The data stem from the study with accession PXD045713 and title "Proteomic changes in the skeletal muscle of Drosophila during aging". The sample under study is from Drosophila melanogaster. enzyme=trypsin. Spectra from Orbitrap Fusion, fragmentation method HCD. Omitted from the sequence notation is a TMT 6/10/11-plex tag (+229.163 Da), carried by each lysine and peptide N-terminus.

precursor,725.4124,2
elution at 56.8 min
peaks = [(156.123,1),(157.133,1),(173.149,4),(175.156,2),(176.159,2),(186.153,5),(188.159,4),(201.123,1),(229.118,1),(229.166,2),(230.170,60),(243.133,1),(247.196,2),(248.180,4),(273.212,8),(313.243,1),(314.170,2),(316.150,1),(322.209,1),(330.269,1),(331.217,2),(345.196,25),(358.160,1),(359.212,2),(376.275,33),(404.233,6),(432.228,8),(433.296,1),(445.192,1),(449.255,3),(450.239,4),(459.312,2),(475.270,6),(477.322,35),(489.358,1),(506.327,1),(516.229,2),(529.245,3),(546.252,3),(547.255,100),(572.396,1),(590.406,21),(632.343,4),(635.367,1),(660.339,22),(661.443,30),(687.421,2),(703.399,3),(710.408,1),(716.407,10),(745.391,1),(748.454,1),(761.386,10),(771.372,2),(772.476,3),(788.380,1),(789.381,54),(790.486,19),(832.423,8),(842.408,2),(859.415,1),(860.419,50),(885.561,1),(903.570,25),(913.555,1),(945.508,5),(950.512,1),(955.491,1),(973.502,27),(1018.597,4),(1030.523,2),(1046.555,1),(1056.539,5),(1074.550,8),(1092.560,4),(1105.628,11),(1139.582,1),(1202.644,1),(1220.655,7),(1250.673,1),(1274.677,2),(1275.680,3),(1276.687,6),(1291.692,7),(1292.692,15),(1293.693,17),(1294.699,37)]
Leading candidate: DSDIEALTK
ID confidence: firm
Mods: only the fixed ones
Chemical formula: C57[13C]8H110N12[15N]2O22
Monoisotopic mass: 1448.8128 Da
Explained intensity: 77%
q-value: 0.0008
Protein match: Large ribosomal subunit protein bL28m (mRpL28, Q9VMX0)
Protein's organism: Drosophila melanogaster
Explained peaks: 201.123 internal DI-CO | 229.118 internal DI | 230.170 intact tag | 243.133 internal IE | 314.170 internal IEA | 316.150 internal SDI | 345.196 b1 | 358.160 internal DIE | 376.275 y1 | 404.233 a2 | 432.228 b2 | 445.192 internal SDIE | 459.312 y2-H2O | 477.322 y2 | 529.245 b3-H2O | 547.255 b3 | 572.396 y3-H2O | 590.406 y3 | 632.343 a4 | 660.339 b4 | 661.443 y4 | 716.407 precursor-H2O++ | 761.386 a5 | 771.372 b5-H2O | 772.476 y5-H2O | 789.381 b5 | 790.486 y5 | 832.423 a6 | 842.408 b6-H2O | 860.419 b6 | 885.561 y6-H2O | 903.570 y6 | 945.508 a7 | 955.491 b7-H2O | 973.502 b7 | 1018.597 y7 | 1046.555 a8 | 1056.539 b8-H2O | 1074.550 b8 | 1105.628 y8